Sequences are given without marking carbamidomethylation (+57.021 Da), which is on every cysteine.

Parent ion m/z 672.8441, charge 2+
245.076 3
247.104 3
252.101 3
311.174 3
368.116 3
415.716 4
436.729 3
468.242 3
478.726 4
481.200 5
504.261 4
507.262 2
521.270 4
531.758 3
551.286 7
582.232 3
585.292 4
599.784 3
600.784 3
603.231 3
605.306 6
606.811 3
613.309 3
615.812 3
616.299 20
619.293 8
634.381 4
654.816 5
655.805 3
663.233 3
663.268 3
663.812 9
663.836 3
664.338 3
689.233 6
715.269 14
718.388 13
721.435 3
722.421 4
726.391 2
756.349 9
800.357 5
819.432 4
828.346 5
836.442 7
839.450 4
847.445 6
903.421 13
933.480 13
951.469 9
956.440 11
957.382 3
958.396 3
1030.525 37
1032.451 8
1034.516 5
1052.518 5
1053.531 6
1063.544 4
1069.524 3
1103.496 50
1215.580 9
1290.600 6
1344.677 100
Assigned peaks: y4 504.26 | y5 619.29 | y6 756.35 | y7 903.42 | y8 1032.45 | y9 1103.50 | y10++ 616.30 | b6 726.39 | b8 956.44 | b8++ 478.73 | b9 1069.52 | b10++ 599.78 | b9-NH3 1052.52 | parent-H2O++ 663.84 | parent-NH3++ 664.34 | parent 1344.68 | internal HDD 368.12 | internal HDDI 481.20 | b9-NH3 iso1 1053.53
Interpretation: IKAEFHDDIEK (prob. 0.50); alternatively LKAEFHDDIEK (prob. 0.50)
The sequence fits with Ile and with Leu.

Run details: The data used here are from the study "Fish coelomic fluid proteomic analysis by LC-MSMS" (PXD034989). Proteins were proteolysed with trypsin. Instrument of acquisition: timsTOF Pro.